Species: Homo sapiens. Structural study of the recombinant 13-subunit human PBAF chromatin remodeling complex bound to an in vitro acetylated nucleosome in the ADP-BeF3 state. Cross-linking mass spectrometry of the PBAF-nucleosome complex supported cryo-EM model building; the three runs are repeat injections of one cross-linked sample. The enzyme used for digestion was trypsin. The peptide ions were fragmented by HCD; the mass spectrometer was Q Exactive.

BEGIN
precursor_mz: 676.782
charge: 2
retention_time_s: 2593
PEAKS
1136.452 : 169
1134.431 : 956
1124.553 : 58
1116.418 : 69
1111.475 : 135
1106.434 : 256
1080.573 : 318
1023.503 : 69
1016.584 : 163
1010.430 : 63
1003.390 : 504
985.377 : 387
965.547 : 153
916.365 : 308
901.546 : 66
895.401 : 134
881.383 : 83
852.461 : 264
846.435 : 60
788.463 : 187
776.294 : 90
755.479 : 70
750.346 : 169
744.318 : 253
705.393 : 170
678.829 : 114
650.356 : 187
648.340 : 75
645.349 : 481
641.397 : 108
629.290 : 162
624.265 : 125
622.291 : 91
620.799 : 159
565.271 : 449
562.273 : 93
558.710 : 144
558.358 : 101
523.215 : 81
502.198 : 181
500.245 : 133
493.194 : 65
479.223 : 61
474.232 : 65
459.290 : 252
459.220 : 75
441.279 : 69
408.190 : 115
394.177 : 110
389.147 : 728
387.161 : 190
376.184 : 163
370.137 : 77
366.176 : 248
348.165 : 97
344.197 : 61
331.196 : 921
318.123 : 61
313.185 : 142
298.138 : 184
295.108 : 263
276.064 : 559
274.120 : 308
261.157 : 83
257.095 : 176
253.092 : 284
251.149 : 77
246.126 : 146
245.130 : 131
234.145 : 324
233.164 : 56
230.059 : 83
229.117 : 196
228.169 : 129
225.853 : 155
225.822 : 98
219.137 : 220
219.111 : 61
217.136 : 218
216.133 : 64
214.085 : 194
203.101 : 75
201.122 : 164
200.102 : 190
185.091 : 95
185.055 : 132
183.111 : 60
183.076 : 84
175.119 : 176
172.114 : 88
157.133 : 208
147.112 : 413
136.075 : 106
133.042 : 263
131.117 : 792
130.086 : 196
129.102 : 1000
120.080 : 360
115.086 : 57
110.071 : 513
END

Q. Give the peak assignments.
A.
219.137  y2
387.161  b3
500.245  b4
629.290  b5
744.318  b6
916.365  b8
1003.390  b9
502.198  b9^2
1134.431  b10
624.265  b11^2
201.122  y2-H2O
370.137  b3-NH3
985.377  b9-H2O
493.194  b9-H2O^2
1116.418  b10-H2O
558.710  b10-H2O^2
1106.434  a10

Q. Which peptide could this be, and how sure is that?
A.
1) RDDIEDGDSMIS - 99%

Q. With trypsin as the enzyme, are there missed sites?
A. The chain stayed uncut after R1, which makes 1.

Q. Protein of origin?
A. Protein polybromo-1 (PBRM1, Q86U86), residues 490 to 501.